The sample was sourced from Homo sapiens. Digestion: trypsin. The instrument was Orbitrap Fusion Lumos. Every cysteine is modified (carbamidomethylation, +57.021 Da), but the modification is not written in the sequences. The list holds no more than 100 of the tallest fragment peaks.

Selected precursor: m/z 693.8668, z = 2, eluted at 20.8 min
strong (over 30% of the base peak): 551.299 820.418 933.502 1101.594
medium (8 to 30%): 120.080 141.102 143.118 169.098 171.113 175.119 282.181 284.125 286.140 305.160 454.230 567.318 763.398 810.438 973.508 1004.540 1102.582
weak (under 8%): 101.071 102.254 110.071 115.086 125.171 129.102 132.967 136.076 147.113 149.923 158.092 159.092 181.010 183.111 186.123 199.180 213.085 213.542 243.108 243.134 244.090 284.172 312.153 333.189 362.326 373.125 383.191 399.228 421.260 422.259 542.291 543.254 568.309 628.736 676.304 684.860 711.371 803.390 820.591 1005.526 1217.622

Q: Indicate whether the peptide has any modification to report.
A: Modifications to report: none.

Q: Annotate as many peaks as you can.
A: 141.102 int(PA-CO), 143.118 a2, 158.092 y1-NH3, 169.098 int(PA), 171.113 b2, 175.119 y1, 213.085 int(DP), 282.181 int(PAL), 284.125 int(DPA), 286.140 b3, 333.189 y3, 383.191 b4, 454.230 b5, 542.291 y11-H2O^2, 551.299 y11^2, 567.318 b6, 684.860 prec-H2O^2, 711.371 b8, 763.398 y7, 803.390 y8-NH3, 820.418 y8, 933.502 y9, 1004.540 y10, 1101.594 y11

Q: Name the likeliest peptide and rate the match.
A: GLDPALGSETLASR - 0.99

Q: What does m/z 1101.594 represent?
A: m/z 1101.594 is due to y11, that is, the last 11 residues (PALGSETLASR), charge 1+.